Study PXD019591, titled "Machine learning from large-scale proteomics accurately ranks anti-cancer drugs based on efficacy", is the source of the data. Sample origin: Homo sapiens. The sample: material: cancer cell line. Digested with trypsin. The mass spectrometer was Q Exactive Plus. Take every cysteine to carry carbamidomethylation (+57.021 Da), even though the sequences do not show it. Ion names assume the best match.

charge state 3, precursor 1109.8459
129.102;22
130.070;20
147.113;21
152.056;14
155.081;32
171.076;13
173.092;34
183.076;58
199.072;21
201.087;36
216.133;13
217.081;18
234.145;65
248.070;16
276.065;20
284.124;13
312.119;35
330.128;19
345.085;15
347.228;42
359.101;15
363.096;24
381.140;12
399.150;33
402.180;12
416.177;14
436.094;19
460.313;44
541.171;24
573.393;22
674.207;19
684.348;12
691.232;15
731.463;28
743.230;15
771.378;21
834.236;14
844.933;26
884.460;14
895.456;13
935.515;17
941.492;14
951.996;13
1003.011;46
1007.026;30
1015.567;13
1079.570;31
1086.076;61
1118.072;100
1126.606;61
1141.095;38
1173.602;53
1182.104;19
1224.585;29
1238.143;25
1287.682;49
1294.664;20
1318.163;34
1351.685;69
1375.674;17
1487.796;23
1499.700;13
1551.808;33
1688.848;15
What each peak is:
ion	m/z
y1 +K	147.113
y2 +S	234.145
y3 +I	347.228
y4 +L	460.313
y5 +L	573.393
y7 +GT	731.463
y9 +GM[Oxidation]	935.515
y11 +GS	1079.570
y14 +GGT	1294.664
y15 +G	1351.685
y17 +SL	1551.808
y18 +H	1688.848
y18^2	844.933
y19^2 +T	895.456
y20^2 +L	951.996
y23^2 +GFQ	1118.072
y24^2 +Q	1182.104
y29^2	1499.700
b2 +EA	201.087
b3 +E	330.128
y1-H2O	129.102
y2-H2O	216.133
y15-CH4SO	1287.682
y17-CH4SO	1487.796
y21-H2O^2	1007.026
y23-CH4SO^2	1086.076
y24-NH3^2	1173.602
b2-H2O	183.076
b3-H2O	312.119
b4-H2O	399.150
b6-H2O	674.207
b7-H2O	834.236
a2	173.092
int ES-H2O	199.072
int ES	217.081
int SC	248.070
int CD	276.065
int SCD-H2O	345.085
int SCD	363.096
int CLQ	402.180
int CDC	436.094
Top candidate: EAESCDCLQGFQLTHSLGGGTGSGM[Oxidation]GTLLISK, probability 0.65; else EAESCDCLQGFQLTHSLGGGTGSGM[Oxidation]GTLLLSK, probability 0.35
These differ only by I and L, which have the same mass.
Measured neutral mass: 3326.516 Da